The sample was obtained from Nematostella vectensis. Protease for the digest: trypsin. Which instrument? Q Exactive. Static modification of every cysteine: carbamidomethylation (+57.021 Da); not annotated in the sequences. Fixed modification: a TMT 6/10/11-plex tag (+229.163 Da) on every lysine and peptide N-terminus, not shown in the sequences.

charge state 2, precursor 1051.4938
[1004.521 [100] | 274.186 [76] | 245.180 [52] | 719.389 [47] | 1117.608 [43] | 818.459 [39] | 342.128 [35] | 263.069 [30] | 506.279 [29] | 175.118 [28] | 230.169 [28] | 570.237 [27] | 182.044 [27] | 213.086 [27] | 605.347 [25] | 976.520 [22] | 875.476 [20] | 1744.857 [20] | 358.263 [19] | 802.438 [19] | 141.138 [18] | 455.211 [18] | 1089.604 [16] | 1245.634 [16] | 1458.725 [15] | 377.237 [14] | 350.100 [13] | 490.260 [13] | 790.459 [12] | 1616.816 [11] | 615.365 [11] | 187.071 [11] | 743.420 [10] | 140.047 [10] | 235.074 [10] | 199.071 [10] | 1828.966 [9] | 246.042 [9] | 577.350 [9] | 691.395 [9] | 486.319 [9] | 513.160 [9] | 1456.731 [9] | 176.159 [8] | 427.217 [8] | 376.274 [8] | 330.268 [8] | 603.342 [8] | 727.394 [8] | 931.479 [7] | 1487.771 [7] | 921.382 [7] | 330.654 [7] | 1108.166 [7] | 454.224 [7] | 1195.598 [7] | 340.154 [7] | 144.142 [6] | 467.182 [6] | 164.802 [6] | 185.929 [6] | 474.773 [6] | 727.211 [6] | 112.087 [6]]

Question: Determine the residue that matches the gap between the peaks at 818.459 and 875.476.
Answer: The gap amounts to 57.017; the matching residue is glycine (G) at residue mass 57.021.

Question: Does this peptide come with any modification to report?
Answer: Yes, modified as follows: oxidation on M14.

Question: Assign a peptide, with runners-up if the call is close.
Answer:
1. FEVNVGELPDEIDM[Oxidation]SY, probability 0.99

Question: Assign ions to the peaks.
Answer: 1004.52 b7 | 719.39 b4 | 1117.61 b8 | 818.46 b5 | 342.13 int(PDE) | 506.28 b2 | 230.17 cleaved tag | 570.24 int(PDEID) | 605.35 b3 | 976.52 a7 | 875.48 b6 | 455.21 int(ELPD) | 1089.60 a8 | 1458.73 b11 | 377.24 b1 | 350.10 int(DM[Oxidation]S) | 790.46 a5 | 577.35 a3 | 691.40 a4 | 513.16 y4-H2O | 921.38 y8-CH4SO

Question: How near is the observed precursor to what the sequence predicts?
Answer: Compared with the calculated m/z (1051.4955), the error amounts to -1.6 ppm.

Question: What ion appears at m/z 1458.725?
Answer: The signal at m/z 1458.725 is annotated b11: the first 11 residues (FEVNVGELPDE), charge 1+.